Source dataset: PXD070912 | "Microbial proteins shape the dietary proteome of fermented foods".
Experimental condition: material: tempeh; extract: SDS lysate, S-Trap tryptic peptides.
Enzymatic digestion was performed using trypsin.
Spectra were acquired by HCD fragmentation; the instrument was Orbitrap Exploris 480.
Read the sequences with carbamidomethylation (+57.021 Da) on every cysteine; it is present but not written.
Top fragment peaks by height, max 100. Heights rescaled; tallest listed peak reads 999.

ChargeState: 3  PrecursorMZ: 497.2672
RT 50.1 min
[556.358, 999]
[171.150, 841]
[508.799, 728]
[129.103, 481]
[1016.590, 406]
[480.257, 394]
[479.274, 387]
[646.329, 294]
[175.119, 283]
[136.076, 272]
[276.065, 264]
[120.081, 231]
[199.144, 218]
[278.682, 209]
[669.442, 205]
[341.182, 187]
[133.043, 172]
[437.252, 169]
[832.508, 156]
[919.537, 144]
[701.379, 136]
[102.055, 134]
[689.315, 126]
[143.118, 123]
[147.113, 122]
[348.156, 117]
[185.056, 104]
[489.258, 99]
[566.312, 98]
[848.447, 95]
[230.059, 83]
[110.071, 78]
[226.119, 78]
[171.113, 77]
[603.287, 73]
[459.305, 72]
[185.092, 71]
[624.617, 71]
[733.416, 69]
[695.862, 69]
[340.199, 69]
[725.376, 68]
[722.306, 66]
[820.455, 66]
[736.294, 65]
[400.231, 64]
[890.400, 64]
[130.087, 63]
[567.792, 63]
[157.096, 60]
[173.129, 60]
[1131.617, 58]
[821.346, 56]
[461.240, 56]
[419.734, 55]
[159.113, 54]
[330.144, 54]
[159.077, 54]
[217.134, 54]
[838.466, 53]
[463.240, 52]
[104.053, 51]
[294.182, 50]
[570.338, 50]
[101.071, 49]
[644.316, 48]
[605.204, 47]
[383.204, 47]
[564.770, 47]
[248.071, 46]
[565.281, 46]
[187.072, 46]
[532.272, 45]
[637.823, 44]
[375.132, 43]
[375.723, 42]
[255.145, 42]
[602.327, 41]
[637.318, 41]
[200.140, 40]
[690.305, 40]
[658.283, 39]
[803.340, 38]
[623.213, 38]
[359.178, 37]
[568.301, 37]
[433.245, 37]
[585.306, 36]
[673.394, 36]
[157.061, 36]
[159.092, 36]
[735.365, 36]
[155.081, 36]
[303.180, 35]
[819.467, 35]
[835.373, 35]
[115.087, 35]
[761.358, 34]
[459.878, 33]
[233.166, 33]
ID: VVCDPSYLPGKVR (very strong, 99%)
Monoisotopic mass: 1488.7759 Da | Error: +2.6 ppm | Cleavages seen: 10 of 12
Fragment annotation: 133.043 immonium C(cam), 136.076 immonium Y, 155.081 int PG, 157.096 int PS-CO, 171.150 a2, 175.119 y1, 185.092 int PS, 199.144 b2, 248.071 int CD-CO, 276.065 int CD, 278.682 y5++, 330.144 int PSY-H2O, 348.156 int PSY, 359.178 b3, 375.132 int VCD, 459.305 y4, 461.240 int PSYL, 508.799 y9++, 556.358 y5, 566.312 y10++, 637.318 y11-H2O++, 637.823 y11-H2O++ isotope, 646.329 y11++, 658.283 b6, 669.442 y6, 695.862 y12++, 803.340 b7-H2O, 821.346 b7, 832.508 y7, 919.537 y8, 1016.590 y9, 1131.617 y10